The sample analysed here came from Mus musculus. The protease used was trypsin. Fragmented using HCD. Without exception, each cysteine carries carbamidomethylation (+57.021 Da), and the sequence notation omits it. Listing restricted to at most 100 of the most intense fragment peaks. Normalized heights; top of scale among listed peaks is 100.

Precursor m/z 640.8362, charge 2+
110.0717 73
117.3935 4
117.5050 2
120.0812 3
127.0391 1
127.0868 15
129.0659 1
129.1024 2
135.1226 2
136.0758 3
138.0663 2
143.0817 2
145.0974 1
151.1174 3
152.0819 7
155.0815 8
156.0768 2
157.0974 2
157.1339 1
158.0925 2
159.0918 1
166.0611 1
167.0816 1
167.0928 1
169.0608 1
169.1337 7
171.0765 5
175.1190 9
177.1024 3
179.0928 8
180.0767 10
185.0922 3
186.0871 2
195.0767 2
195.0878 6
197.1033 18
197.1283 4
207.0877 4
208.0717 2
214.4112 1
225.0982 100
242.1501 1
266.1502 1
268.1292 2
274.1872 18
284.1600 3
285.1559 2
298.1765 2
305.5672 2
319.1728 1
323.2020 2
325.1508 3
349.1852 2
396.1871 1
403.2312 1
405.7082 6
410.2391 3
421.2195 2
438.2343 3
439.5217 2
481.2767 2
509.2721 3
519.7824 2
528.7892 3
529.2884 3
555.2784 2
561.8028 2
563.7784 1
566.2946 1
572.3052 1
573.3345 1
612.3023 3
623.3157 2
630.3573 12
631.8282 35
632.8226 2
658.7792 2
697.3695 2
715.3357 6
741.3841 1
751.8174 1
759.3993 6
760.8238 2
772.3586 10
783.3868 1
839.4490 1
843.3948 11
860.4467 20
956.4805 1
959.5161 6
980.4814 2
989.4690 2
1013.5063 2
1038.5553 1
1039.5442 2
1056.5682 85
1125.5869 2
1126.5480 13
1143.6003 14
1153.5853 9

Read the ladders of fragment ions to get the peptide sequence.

Precursor at m/z 640.8362 and 2+, hence neutral mass 1279.658 Da.

y-ion ladder, read starting at the C-terminus, from H2O plus a proton (19.018):
y1 175.1190: +156.1012 = R
y2 274.1872: +99.0682 = V
y3 403.2312: +129.0440 = E
y5 573.3345: +170.1033 = a gap consistent with A + V, or G + L/I
y6 630.3573: +57.0228 = G
y7 759.3993: +129.0420 = E
y8 860.4467: +101.0474 = T
y9 959.5161: +99.0694 = V
y10 1056.5682: +97.0521 = P
y11 1143.6003: +87.0321 = S
Subtract the last y ion from the whole peptide (MH+): 137.06 = H

b series from the N-terminal end, starting value H+ (1.007):
b2 225.0982: +224.0909 = a gap consistent with H + S
b4 421.2195: +196.1213 = a gap consistent with P + V

These steps get as far as HSPVTEG[170.1033]EVR, leaving the gaps open.

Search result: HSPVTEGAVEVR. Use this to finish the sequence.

170.1033: AV, 170.106 by calculation
Whole peptide: calculated 1279.652 Da, measured 1279.658.

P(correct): 99%
Fragment matches: 110.07 -> H immonium, 129.07 -> GA internal, 157.10 -> SP-CO internal, 158.09 -> y(1)-NH3, 167.08 -> SP-H2O internal, 169.13 -> PV-CO internal, 175.12 -> y(1), 185.09 -> SP internal, 197.10 -> a(2), 197.13 -> PV internal, 207.09 -> b(2)-H2O, 225.10 -> b(2), 266.15 -> SPV-H2O internal, 274.19 -> y(2), 284.16 -> SPV internal, 298.18 -> PVT internal, 403.23 -> y(3), 421.22 -> b(4), 519.78 -> y(10)-H2O^2+, 528.79 -> y(10)^2+, 529.29 -> y(10)^2+ iso1, 555.28 -> PVTEGA internal, 572.31 -> y(11)^2+, 573.33 -> y(5), 630.36 -> y(6), 631.83 -> prec-H2O^2+, 741.38 -> y(7)-H2O, 759.40 -> y(7), 860.45 -> y(8), 959.52 -> y(9), 989.47 -> b(10)-H2O, 1038.56 -> y(10)-H2O, 1039.54 -> y(10)-NH3, 1056.57 -> y(10), 1125.59 -> y(11)-H2O, 1143.60 -> y(11)